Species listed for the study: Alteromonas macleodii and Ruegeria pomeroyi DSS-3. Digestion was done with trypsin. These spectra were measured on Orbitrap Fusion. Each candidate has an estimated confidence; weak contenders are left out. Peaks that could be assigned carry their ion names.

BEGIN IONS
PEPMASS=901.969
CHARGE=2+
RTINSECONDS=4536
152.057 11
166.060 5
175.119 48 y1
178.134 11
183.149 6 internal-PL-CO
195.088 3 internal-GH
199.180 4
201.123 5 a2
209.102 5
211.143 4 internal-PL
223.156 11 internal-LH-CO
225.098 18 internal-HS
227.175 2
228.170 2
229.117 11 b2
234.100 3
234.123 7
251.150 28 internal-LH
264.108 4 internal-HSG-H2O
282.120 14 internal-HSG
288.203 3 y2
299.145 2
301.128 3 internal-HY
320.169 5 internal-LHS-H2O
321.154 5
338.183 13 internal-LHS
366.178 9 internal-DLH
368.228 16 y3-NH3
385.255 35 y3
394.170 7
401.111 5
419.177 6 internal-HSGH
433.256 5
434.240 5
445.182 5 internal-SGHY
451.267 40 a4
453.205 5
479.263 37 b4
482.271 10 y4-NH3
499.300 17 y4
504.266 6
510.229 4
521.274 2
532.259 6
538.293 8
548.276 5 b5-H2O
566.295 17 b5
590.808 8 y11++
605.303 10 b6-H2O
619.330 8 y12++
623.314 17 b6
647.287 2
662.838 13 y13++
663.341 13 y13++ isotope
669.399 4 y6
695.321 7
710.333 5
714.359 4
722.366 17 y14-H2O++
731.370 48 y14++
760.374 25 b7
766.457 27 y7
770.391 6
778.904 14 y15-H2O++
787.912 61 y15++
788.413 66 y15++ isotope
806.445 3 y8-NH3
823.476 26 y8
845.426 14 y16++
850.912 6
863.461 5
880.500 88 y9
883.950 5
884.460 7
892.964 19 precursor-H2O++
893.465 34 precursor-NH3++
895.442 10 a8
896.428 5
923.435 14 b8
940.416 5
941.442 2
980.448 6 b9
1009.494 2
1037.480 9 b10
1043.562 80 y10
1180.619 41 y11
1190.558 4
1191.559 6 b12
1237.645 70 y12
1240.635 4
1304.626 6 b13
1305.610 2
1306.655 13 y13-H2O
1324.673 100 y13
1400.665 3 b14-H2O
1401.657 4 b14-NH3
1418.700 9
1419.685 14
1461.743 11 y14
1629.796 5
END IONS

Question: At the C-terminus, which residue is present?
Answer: Arginine (R).

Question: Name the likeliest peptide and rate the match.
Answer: IDLHSGHYGGPGLNPLR - 0.99

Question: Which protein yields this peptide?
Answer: Peptidase, M20/M25/M40 family (SPO2597, Q5LQ96, Ruegeria pomeroyi), residues 216 to 232.